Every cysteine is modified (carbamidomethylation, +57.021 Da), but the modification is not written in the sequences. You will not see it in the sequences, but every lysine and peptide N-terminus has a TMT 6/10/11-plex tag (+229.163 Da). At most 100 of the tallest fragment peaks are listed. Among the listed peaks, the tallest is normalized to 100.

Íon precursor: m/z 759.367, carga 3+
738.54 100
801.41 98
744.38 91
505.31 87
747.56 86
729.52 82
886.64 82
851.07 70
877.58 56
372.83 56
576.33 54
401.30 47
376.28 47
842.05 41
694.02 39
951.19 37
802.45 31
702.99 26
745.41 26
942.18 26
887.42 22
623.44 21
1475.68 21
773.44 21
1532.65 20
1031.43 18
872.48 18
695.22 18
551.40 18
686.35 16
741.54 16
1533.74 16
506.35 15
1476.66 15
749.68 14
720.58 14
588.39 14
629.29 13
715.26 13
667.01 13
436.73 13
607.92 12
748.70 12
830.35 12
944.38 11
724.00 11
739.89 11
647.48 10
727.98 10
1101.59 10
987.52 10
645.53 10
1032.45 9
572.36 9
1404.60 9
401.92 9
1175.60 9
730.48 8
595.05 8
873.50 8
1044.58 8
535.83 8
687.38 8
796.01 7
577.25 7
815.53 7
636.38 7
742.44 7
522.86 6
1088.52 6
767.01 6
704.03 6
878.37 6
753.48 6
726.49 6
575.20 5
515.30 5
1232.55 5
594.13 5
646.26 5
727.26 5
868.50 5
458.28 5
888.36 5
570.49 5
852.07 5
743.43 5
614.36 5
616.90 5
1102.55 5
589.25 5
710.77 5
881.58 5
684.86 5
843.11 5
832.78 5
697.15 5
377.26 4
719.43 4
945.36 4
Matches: {"GGGGGGGGSGGGSGSGGDAGPAAEK": "99%"}
Mods: only the fixed ones
Formula: C84[13C]8H148N28[15N]2O37
Theoretical neutral mass: 2275.0831 Da
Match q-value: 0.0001
Stretches of unproven order: G1-G4
Assignments: 376.28 y1, 505.31 y2, 576.33 y3, 647.48 y4, 744.38 y5, 372.83 y5²⁺, 801.41 y6, 872.48 y7, 436.73 y7²⁺, 987.52 y8, 1044.58 y9, 522.86 y9²⁺, 1101.59 y10, 551.40 y10²⁺, 595.05 y11²⁺, 623.44 y12²⁺, 667.01 y13²⁺, 724.00 y15²⁺, 796.01 y17²⁺, 881.58 y20²⁺, 458.28 b4, 515.30 b5, 572.36 b6, 629.29 b7, 686.35 b8, 773.44 b9, 830.35 b10, 944.38 b12, 1031.43 b13, 1088.52 b14, 1175.60 b15, 588.39 b15²⁺, 1232.55 b16, 616.90 b16²⁺, 645.53 b17²⁺, 1404.60 b18, 702.99 b18²⁺, 1475.68 b19, 738.54 b19²⁺, 1532.65 b20, 767.01 b20²⁺, 851.07 b22²⁺, 886.64 b23²⁺, 951.19 b24²⁺, 726.49 y5-H2O, 614.36 y12-H2O²⁺, 535.83 b14-H2O²⁺, 607.92 b16-H2O²⁺, 636.38 b17-H2O²⁺, 694.02 b18-H2O²⁺, 729.52 b19-H2O²⁺, 842.05 b22-H2O²⁺, 877.58 b23-H2O²⁺, 401.30 b3 or y6²⁺, 377.26 y1 13C, 506.35 y2 13C, 577.25 y3 13C, 687.38 b8 13C, 802.45 y6 13C, 873.50 y7 13C, 945.36 b12 13C, 1032.45 b13 13C, 1102.55 y10 13C, 1476.66 b19 13C, 1533.74 b20 13C

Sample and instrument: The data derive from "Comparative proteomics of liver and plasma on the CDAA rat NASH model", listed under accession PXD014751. Sample origin: Rattus norvegicus. Digestion protease: trypsin. Setup: Orbitrap Fusion Lumos, CID. Low-resolution MS/MS; allow 0.5 m/z on fragment masses.